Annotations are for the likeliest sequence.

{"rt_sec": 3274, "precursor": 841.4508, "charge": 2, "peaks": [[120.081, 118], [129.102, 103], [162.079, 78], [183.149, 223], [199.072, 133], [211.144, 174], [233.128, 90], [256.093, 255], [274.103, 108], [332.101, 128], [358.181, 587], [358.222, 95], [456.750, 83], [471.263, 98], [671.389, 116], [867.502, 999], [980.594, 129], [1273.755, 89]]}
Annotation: y_7 at 671.389 | y_9 at 867.502 | y_10 at 980.594 | b_3 at 274.103 | y_13-64 at 1273.755 | b_2-18 at 199.072 | b_3-18 at 256.093 | int PI-28 at 183.149 | int PI at 211.144 | int PIM(ox) at 358.181 | int PIM(ox)I at 471.263
Suggested sequence: DTGAPIM(ox)IPVGPATLGR
Match probability: 0.90
Formula: C73H124N20O23S; Calculated monoisotopic mass: 1680.8869 Da; Precursor mass error: +0.1 ppm; Share of listed intensity explained: 81%; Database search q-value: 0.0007; Residues whose order the peaks leave open: D1-G3, A4-M7, P9-V10, G11-R17

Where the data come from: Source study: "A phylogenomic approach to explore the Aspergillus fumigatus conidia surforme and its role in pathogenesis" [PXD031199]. Sample details: material: conidial surface peptides (trypsin shaving); medium: potato dextrose agar. Protease used: trypsin. Note that the instrument was Q Exactive HF.